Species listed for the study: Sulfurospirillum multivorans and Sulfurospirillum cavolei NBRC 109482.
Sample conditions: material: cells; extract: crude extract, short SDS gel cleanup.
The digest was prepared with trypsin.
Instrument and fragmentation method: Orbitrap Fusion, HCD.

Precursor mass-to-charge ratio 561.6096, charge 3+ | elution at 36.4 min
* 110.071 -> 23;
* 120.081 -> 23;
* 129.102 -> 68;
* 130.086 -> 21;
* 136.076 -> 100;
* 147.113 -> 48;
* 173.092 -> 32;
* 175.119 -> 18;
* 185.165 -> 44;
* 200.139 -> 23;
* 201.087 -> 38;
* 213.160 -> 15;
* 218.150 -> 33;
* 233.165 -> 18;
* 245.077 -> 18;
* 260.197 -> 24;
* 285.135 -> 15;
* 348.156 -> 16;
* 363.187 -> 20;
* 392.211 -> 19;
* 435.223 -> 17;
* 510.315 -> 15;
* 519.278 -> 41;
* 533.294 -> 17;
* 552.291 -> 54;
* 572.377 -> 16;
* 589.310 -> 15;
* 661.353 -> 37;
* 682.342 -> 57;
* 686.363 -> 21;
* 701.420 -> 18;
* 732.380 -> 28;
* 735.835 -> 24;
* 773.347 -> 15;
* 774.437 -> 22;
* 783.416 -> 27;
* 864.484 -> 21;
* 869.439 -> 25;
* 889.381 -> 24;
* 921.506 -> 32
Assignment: IVEDEEVHGYIHSR
Probability: 70%
Runners-up: something else (30%)
Observed mass: 1681.807 Da
What each peak is: 175.119 = y1 | 732.380 = y6 | 869.439 = y7 | 435.223 = y7++ | 735.835 = y12++ | 213.160 = b2 | 185.165 = a2 | 110.071 = imm H | 136.076 = imm Y